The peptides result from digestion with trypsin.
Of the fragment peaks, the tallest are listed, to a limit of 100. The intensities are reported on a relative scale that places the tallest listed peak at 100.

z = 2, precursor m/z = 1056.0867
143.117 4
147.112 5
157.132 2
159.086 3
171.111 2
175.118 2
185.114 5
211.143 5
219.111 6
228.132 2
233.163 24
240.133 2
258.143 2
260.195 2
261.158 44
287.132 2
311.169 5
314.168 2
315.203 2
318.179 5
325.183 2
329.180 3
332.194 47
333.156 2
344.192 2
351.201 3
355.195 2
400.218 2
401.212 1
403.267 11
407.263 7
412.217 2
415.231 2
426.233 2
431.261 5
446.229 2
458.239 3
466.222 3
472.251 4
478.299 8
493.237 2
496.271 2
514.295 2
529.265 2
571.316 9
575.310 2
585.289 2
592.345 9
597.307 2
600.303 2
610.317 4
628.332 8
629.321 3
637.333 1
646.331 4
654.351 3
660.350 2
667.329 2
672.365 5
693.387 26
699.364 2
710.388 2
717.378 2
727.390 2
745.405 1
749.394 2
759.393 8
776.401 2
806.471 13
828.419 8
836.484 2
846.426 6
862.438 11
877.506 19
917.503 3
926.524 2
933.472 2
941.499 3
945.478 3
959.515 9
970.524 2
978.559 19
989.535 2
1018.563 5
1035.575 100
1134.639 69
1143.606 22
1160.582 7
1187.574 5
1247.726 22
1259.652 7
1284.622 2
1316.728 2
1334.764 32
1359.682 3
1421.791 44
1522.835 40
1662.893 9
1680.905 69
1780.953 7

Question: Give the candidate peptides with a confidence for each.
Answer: LFAVGTTSSLVGTAITNAFIK (very high)

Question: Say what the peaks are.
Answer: 143.12: int(AV-28); 147.11: y(1); 171.11: int(AV); 219.11: int(FA); 228.13: int(AVG); 233.16: a(2); 240.13: int(VGT-18); 258.14: int(VGT); 260.20: y(2); 261.16: b(2); 287.13: int(TNA); 311.17: int(ITN-18); 318.18: int(FAV); 329.18: int(ITN); 332.19: b(3); 333.16: int(NAF); 400.22: int(AITN); 403.27: a(4); 407.26: y(3); 431.26: b(4); 478.30: y(4); 571.32: b(6)-18; 575.31: y(5)-17; 592.35: y(5); 672.37: b(7)-18; 693.39: y(6); 759.39: b(8)-18; 806.47: y(7); 846.43: b(9)-18; 877.51: y(8); 917.50: y(19)-17(2+); 959.52: b(10)-18; 978.56: y(9); 1035.58: y(10); 1134.64: y(11); 1247.73: y(12); 1334.76: y(13); 1421.79: y(14); 1522.84: y(15); 1662.89: y(17)-18; 1680.91: y(17)